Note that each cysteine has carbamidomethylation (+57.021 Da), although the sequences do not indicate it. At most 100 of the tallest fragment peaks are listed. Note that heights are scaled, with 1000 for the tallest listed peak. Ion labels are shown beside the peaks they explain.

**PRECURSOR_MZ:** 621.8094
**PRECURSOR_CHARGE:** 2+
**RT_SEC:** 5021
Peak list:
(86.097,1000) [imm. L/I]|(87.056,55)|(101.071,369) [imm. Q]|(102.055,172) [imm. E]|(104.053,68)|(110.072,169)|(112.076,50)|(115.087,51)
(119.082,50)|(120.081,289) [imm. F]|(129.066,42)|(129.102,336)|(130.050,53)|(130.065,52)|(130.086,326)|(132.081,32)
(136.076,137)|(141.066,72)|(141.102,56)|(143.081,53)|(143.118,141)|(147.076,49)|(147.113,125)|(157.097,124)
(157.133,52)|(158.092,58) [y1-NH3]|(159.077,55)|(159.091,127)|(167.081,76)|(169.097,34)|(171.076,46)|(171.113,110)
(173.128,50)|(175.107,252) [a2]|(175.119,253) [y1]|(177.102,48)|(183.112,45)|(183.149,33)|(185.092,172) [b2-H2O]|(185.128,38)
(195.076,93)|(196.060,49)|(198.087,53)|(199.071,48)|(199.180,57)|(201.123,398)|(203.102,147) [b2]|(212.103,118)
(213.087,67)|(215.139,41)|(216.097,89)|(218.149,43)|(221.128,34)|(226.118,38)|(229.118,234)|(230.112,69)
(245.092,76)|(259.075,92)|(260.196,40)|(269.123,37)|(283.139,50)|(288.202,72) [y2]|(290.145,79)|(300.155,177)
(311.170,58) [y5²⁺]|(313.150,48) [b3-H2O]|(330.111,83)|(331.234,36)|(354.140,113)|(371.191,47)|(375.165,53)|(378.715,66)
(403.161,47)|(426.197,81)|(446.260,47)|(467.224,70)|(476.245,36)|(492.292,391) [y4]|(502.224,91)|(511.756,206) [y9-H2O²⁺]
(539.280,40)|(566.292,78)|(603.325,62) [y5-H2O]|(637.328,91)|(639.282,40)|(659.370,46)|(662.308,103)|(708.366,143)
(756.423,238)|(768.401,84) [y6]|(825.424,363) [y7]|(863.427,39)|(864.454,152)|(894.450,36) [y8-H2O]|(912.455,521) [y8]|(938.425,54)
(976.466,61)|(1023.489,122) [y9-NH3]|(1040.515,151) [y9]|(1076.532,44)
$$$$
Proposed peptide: TTQSGFEGFLR - firm
Precursor mass error: +0.2 ppm; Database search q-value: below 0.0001; Protein: Uricase (uox, A0A8C4IAE6)
Looks chimeric with: DLAALGDKVNSLGETAER (3+), giving 229.118 b2, 300.155 b3, 371.191 b4, 476.245 y4, 662.308 y6, 976.466 y9

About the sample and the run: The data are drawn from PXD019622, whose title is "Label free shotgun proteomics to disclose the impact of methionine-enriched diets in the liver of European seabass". The origin of the sample is Dicentrarchus labrax. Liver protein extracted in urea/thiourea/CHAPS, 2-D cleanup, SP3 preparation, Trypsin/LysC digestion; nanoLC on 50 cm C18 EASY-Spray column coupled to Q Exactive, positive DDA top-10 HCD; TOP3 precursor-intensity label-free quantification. Experimental condition: material: liver; time: 85 days of feeding. Proteolysis: trypsin. Which instrument? Q Exactive.